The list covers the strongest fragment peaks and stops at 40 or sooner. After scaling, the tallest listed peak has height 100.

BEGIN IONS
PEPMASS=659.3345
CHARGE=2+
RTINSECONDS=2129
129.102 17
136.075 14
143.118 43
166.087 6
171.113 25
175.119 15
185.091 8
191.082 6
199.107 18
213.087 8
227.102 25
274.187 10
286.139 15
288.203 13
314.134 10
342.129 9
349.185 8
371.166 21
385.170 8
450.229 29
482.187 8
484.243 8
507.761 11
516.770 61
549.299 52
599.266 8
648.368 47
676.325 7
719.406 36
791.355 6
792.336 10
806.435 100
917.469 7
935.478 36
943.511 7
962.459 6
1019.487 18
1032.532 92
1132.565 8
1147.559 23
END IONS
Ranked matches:
1. GIDPESAVVTSSR - 99%
Modifications: none
Chemical formula: C54H92N16O22
Explained intensity: 82%
Backbone bonds with an ion: 10 of 12
Protein: Uncharacterized protein (SMACR_04676, A0A8S8ZTE4)
Residues: 338-350
Species: Sordaria macrospora
Peptide ends: one end was not made by the enzyme
Stretches of unproven order: G1-I2
Peak assignments: 175.119: y1+, 349.185: y3+, 450.229: y4+, 549.299: y5+, 648.368: y6+, 719.406: y7+, 806.435: y8+, 935.478: y9+, 1032.532: y10+, 516.770: y10++, 1147.559: y11+, 171.113: b2+, 286.139: b3+, 599.266: b6+, 917.469: y9-H2O+, 507.761: y10-H2O++, 143.118: a2+, 185.091: int DP-CO, 199.107: int PE-CO, 213.087: int DP, 227.102: int PE, 314.134: int PES, 342.129: int DPE, 385.170: int PESA, 484.243: int PESAV

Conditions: Source organism: Sordaria macrospora. Mycelium ground in liquid nitrogen, buffer extraction, ethanol precipitation, trypsin or GluC digestion; fractionated peptides on Ultimate 3000 nanoLC with Q Exactive HF, or unfractionated on Orbitrap Fusion Lumos for label-free quantification and PRM; PEAKS searches. Sample details: strain: R19027 (wild type); genotype: wild type; genome: PRJNA391581; material: mycelium; time: 7 days; medium: BMM liquid medium; method: trypsin digestion, pH 8. The digestion used trypsin.